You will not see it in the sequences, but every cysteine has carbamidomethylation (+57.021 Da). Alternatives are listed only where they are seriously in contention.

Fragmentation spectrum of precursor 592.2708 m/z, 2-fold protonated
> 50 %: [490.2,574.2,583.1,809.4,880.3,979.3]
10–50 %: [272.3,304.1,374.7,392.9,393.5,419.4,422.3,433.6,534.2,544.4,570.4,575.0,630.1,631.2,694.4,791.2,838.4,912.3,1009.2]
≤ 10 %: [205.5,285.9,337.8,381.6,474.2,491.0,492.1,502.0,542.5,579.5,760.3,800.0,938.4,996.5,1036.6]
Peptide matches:
- GFVADDDAFAR | near certain, 99%
Calculated mass: 1182.5306 Da | Error: -3.0 ppm | Share of listed intensity explained: 57% | Cleavages seen: 8 of 10 | Measured neutral mass: 1182.527 Da | Order not fixed by the main ion series: G1-F2, D7-A8
Annotation: y5 (579.5), y6 (694.4), y7 (809.4), y8 (880.3), y9 (979.3), b3 (304.1), b5 (490.2), b8 (791.2), b9 (938.4), b10 (1009.2), b3-H2O (285.9), precursor-H2O++ (583.1)

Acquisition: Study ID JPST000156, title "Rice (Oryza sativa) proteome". The sample was prepared from Oryza sativa. Sample conditions: material: undifferentiated cultured cells; extract: tryptic digest; fraction: IEF fraction 1. Digest: trypsin. Acquired on LTQ Orbitrap. Fragment masses are of low resolution, good to about 0.5 m/z.